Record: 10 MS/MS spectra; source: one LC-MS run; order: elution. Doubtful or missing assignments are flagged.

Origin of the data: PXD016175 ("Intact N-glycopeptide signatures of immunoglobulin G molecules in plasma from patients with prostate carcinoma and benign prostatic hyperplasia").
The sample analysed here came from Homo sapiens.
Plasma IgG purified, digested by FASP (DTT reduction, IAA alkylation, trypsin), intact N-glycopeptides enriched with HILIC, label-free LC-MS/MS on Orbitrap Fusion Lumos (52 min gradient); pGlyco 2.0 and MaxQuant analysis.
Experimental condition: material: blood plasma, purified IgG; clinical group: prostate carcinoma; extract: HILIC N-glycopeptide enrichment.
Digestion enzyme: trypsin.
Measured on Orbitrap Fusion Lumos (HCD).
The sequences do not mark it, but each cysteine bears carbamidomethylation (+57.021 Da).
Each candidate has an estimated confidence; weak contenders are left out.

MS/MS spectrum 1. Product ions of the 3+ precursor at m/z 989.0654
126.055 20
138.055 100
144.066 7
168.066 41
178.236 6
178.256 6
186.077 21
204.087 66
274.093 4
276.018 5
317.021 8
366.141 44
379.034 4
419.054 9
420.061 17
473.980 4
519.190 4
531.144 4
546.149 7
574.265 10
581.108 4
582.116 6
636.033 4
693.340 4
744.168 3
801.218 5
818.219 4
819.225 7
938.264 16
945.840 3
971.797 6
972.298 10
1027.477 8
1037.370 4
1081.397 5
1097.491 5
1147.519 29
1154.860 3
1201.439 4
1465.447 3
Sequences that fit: unknown

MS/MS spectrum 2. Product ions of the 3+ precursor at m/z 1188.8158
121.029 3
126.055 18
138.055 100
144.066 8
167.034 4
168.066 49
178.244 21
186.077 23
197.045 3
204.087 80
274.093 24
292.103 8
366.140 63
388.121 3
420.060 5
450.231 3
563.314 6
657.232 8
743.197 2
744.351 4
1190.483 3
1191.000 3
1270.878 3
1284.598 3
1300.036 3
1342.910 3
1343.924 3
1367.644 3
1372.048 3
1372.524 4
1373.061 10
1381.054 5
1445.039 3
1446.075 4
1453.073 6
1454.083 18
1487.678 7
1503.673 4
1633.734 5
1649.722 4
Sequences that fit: {"YKNNSDISSTR, glycosylated (about 2280 Da of glycan, composition uncertain)": "strong, 90%"}
Ions assigned: y4+ 450.231; y5+ 563.314; HexNAc fragment oxonium 138.055; HexNAc fragment oxonium 144.066; HexNAc-2H2O oxonium 168.066; HexNAc-H2O oxonium 186.077; HexNAc oxonium 204.087; HexHexNAc oxonium 366.140; Y1++ 744.351; Y0+ 1284.598; Y1+ 1487.678; Y1+Fuc+ 1633.734

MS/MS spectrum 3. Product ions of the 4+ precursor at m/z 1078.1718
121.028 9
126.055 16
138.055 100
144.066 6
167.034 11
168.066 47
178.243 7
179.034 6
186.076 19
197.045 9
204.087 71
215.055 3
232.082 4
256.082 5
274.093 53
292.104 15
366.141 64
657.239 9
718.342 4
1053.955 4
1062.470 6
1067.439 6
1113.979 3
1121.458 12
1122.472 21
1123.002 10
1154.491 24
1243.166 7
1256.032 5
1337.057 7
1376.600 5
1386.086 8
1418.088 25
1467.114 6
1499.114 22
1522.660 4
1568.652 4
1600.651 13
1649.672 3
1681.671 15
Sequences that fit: unidentified

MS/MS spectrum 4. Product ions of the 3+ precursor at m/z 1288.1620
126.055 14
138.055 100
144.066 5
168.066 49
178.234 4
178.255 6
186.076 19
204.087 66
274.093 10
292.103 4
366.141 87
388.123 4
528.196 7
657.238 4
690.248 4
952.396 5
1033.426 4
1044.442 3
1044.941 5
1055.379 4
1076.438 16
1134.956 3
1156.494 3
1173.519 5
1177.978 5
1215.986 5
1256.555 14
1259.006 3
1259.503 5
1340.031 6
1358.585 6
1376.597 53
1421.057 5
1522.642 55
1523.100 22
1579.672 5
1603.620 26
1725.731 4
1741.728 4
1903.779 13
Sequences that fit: no peptide assigned

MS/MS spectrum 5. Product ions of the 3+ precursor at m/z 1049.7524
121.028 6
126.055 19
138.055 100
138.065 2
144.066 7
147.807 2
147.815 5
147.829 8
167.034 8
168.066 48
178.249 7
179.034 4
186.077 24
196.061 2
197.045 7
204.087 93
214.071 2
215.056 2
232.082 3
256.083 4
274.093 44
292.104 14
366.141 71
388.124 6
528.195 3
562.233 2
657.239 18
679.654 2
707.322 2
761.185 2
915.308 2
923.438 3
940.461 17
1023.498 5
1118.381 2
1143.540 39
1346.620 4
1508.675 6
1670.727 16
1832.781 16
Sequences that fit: no peptide assigned

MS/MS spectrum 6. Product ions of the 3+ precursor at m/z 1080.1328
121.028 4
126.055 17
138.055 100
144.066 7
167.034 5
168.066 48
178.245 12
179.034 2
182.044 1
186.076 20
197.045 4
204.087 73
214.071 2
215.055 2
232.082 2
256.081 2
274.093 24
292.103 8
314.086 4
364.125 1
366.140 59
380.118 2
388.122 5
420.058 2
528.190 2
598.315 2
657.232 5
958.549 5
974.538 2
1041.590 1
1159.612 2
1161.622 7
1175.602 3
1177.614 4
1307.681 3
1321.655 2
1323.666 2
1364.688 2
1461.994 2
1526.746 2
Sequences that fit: no peptide assigned

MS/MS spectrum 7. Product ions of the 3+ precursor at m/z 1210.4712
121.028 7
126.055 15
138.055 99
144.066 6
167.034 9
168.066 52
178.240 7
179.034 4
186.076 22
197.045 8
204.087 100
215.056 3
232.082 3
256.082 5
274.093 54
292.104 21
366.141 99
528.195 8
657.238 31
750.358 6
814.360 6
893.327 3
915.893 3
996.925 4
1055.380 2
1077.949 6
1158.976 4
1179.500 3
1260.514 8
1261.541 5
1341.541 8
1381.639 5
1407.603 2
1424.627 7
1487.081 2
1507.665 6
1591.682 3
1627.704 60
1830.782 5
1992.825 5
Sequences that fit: unassigned

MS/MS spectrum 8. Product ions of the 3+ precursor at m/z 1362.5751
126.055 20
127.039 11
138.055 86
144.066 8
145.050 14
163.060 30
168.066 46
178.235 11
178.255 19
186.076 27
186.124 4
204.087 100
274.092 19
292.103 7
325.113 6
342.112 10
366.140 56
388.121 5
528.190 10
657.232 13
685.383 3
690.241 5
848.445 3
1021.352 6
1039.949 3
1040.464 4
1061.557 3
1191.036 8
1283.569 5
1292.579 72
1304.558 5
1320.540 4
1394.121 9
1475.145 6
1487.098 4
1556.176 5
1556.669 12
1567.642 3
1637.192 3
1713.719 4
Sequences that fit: {"STGKPTLYNVSLVM(ox)SDTAGTCY with an N-glycan of about 1705 Da, composition not settled": "strong, 90%"}
Ions assigned: y2+ 342.112; y9+ 1021.352; y12+ 1320.540; b7+ 685.383; b8+ 848.445; b10+ 1061.557; HexNAc fragment oxonium 138.055; HexNAc fragment oxonium 144.066; HexNAc-2H2O oxonium 168.066; HexNAc-H2O oxonium 186.076; HexNAc oxonium 204.087; HexHexNAc oxonium 366.140; Hex2HexNAc oxonium 528.190; Y0++ 1191.036; Y1++ 1292.579; Y2++ 1394.121; Y3++ 1475.145; Y4++ 1556.176; Y5++ 1637.192; internal GK 186.124; Y4++ 13C 1556.669

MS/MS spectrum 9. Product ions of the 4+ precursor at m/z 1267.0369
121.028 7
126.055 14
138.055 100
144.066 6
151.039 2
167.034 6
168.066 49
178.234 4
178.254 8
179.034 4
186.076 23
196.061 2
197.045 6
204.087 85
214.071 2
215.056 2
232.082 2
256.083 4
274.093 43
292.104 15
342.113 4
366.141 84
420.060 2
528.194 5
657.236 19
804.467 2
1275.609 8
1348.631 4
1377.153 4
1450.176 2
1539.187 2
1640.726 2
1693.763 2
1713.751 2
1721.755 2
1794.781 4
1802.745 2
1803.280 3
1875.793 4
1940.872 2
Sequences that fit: no reliable match

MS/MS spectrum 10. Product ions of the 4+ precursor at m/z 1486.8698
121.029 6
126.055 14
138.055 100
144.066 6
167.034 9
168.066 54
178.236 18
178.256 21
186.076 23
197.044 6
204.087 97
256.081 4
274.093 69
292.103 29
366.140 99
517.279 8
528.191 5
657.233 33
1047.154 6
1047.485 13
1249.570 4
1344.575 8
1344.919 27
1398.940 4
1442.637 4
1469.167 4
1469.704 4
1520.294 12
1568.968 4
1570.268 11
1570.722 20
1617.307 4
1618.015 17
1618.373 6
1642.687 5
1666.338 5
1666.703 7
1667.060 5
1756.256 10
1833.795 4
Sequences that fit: unidentified